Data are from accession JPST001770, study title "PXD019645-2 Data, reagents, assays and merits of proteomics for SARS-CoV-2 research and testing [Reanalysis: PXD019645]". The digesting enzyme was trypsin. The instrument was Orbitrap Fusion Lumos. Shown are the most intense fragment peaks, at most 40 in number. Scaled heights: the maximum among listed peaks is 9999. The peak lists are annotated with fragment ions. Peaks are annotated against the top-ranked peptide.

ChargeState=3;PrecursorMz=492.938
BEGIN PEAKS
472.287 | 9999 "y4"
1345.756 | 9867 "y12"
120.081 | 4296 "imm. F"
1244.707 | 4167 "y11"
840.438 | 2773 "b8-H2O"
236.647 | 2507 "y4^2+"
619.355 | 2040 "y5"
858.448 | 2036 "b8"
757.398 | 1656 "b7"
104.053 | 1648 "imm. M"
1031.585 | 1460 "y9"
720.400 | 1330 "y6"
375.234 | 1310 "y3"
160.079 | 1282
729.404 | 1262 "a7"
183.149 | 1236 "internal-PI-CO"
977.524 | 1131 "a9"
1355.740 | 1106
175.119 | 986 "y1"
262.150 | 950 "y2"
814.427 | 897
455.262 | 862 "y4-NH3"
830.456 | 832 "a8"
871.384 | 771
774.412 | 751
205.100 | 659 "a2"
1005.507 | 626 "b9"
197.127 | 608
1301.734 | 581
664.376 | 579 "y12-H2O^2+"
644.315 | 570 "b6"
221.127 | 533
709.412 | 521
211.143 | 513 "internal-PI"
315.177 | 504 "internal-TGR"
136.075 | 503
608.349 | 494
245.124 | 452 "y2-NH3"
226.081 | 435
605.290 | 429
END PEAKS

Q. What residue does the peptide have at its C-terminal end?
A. Arginine, R.

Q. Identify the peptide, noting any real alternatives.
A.
  MTGRPTLTFPISR, 99%

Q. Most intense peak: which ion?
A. m/z 472.287 is y4: the last 4 residues (PISR), charge 1+.

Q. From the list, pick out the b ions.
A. b6, b7, b8 and b9.